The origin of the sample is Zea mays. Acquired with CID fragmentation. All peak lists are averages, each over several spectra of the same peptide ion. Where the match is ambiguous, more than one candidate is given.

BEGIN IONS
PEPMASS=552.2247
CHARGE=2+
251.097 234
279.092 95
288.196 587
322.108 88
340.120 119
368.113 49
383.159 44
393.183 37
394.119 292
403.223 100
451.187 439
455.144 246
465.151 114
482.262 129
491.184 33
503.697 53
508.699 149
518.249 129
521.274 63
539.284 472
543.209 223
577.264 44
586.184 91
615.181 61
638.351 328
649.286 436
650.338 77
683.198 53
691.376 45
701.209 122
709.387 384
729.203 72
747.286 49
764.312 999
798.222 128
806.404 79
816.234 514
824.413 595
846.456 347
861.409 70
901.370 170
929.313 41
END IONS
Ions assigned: 288.196 is y2 +IR, 403.223 is y3 +D, 518.249 is y4 +D, 649.286 is y5 +M, 764.312 is y6 +D, 901.370 is y7 +H, 451.187 is y7^2, 508.699 is y8^2 +D, 340.120 is b3 +SDH, 455.144 is b4 +D, 586.184 is b5 +M, 701.209 is b6 +D, 816.234 is b7 +D, 929.313 is b8 +I, 747.286 is y6-17, 322.108 is b3-18, 683.198 is b6-18, 798.222 is b7-18, 543.209 is parent-18^2, 368.113 is int. DHD
Peptide matches:
1. SDHDMDDIR | 0.99
PTMs: none
Residues whose order the peaks leave open: none